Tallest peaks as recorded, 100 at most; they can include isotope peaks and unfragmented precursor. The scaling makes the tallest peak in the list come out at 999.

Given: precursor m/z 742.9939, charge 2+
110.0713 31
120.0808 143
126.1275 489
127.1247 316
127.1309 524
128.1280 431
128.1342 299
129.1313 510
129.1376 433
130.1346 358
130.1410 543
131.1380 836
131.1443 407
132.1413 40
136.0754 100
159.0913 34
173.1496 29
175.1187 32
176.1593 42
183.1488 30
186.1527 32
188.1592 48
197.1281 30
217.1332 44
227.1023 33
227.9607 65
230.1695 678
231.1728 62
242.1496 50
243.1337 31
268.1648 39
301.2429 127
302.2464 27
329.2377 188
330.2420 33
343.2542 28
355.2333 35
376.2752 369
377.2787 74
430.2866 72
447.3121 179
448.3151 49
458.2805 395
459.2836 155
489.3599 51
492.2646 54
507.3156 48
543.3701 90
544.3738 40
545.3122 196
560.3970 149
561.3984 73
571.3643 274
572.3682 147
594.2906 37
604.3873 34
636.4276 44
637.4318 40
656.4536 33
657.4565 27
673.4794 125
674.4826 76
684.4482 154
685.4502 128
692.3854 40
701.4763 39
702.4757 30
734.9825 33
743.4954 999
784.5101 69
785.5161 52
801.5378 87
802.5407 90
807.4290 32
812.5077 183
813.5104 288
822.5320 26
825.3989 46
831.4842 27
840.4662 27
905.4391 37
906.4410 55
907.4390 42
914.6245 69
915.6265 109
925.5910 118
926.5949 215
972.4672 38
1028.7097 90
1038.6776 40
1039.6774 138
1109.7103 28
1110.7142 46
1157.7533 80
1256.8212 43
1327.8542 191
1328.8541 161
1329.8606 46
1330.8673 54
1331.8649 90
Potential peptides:
* [TMT6plex]-VELLQLLAK[TMT6plex] 99%
PTMs: a TMT 6/10/11-plex tag on the N-terminus and a TMT 6/10/11-plex tag on K9; Theoretical neutral mass: 1483.9743 Da; Bond coverage: 8 of 8; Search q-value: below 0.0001; Protein's organism: Drosophila melanogaster; Observed mass: 1483.973 Da
Explained peaks:
y1 376.2752
y2 447.3121
y3 560.3970
y4 673.4794
y5 801.5378
y6 914.6245
b1 329.2377
b2 458.2805
b3 571.3643
b4 684.4482
b5 812.5077
b6 925.5910
b7 1038.6776
b8 1109.7103
y4-NH3 656.4536
y5-NH3 784.5101
a1 301.2429
a2 430.2866
a3 543.3701
internal LLQ 355.2333
cleaved tag 230.1695
reporter ion 126.1275
reporter ion 127.1247
reporter ion 127.1309
reporter ion 128.1280
reporter ion 128.1342
reporter ion 129.1313
reporter ion 129.1376
reporter ion 130.1346
reporter ion 130.1410
reporter ion 131.1380
reporter ion 131.1443
reporter ion M+1 132.1413
cleaved tag M+1 231.1728
a1 M+1 302.2464
b1 M+1 330.2420
y1 M+1 377.2787
y2 M+1 448.3151
b2 M+1 459.2836
a3 M+1 544.3738
y3 M+1 561.3984
b3 M+1 572.3682
y4-NH3 M+1 657.4565
y4 M+1 674.4826
b4 M+1 685.4502
y5-NH3 M+1 785.5161
y5 M+1 802.5407

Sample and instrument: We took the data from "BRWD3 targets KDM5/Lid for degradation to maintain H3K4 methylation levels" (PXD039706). Organism: Drosophila melanogaster. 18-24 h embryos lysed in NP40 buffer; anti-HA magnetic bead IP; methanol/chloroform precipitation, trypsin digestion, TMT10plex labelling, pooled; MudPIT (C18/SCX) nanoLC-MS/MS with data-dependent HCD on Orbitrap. Sample details: material: embryos; time: 18-24 h after egg laying; extract: anti-HA immunoprecipitation; mixed conditions: BRWD3-HA IP and Oregon-R control IP, 3 replicates each. Digestion of the proteins employed trypsin. Peptides were fragmented with HCD and the spectra were recorded on Orbitrap Fusion.